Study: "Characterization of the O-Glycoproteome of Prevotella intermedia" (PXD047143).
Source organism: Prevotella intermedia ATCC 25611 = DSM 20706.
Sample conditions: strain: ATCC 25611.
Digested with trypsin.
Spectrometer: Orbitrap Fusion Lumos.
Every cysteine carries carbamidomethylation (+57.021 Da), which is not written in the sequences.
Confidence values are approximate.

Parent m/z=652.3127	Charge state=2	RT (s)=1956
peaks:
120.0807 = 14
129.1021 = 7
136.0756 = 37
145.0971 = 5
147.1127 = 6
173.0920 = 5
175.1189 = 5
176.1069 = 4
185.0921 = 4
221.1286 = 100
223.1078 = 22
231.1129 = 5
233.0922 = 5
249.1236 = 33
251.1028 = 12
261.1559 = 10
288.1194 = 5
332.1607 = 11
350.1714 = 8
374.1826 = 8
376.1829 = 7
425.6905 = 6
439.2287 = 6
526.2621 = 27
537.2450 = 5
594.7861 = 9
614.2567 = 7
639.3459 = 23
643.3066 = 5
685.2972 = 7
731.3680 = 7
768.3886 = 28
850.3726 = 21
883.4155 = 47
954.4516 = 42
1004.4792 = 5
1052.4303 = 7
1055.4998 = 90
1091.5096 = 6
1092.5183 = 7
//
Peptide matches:
1) TFTADEISYTR, probability 99%
Molecular formula: C57H86N14O21
Precursor error: +1.3 ppm
Backbone bonds with an ion: 8 of 10
Termini: one end was not made by the enzyme
Interpreted peaks:
- F immonium, 120.0807
- Y immonium, 136.0756
- internal TA-28, 145.0971
- internal TA, 173.0920
- y1, 175.1189
- a2, 221.1286
- internal SY-28, 223.1078
- b2-18, 231.1129
- internal SY-18, 233.0922
- b2, 249.1236
- internal SY, 251.1028
- internal TAD, 288.1194
- b3-18, 332.1607
- b3, 350.1714
- y6-17^2, 376.1829
- y3, 439.2287
- y4, 526.2621
- y5, 639.3459
- prec-18^2, 643.3066
- y6, 768.3886
- y7, 883.4155
- y8, 954.4516
- y9, 1055.4998